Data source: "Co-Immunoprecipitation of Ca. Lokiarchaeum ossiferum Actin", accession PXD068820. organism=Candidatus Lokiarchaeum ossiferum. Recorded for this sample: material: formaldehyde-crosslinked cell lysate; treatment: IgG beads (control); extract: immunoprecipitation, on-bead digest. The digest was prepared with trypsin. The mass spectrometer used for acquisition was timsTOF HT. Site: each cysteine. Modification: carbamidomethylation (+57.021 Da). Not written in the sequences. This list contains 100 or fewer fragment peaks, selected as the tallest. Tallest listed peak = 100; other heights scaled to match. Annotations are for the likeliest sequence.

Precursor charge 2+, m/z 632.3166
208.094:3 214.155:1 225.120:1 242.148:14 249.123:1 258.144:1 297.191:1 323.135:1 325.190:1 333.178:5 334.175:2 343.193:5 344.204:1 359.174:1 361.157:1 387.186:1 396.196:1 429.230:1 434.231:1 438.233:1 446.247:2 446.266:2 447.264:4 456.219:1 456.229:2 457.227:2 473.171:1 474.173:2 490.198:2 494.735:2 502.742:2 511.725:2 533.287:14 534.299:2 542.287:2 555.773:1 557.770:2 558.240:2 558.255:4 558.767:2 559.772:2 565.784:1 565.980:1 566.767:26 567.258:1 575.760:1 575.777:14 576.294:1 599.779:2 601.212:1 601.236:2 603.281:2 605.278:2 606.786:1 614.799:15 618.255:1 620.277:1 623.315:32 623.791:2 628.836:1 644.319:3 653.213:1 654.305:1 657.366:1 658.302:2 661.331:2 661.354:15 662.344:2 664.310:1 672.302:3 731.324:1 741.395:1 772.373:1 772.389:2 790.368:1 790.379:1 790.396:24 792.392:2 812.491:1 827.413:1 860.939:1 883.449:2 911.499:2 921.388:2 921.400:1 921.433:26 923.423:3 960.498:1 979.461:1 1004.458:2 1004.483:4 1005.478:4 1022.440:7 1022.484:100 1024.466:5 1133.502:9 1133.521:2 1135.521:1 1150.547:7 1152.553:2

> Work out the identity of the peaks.
y3 +GEK 333.18, y4 +L 446.27, y5 +S 533.29, y6 +Q 661.35, y7 +E 790.40, y8 +M 921.43, y9 +T 1022.48, y10 +Q 1150.55, y10^2+ 575.78, b2 +IQ 242.15, b3 +T 343.19, b5 +ME 603.28, y2-H2O 258.14, y4-NH3 429.23, y6-NH3 644.32, y7-H2O 772.39, y7-NH3^2+ 387.19, y9-H2O 1004.48, y9-H2O^2+ 502.74, y10-NH3 1133.52, y10-H2O^2+ 566.77, y10-NH3^2+ 567.26, b2-NH3 225.12, b3-H2O 325.19, b4-H2O 456.23, a2 214.16, p-H2O^2+ 623.32, p-NH3^2+ 623.79, internal-QTM 361.16, internal-QTME 490.20, y9-H2O isotope 1005.48

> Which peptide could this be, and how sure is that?
1. IQTMEQSLGEK (99%)

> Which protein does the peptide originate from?
Chromosome partition protein Smc (NEF87_004941, A0ABY6HYP9), residues 283 to 293.

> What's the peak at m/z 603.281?
m/z 603.281 is assigned as b5, that is, the first 5 residues (IQTME), charge 1+.

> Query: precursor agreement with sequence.
That is an error of +0.8 ppm, since the calculated m/z is 632.3161.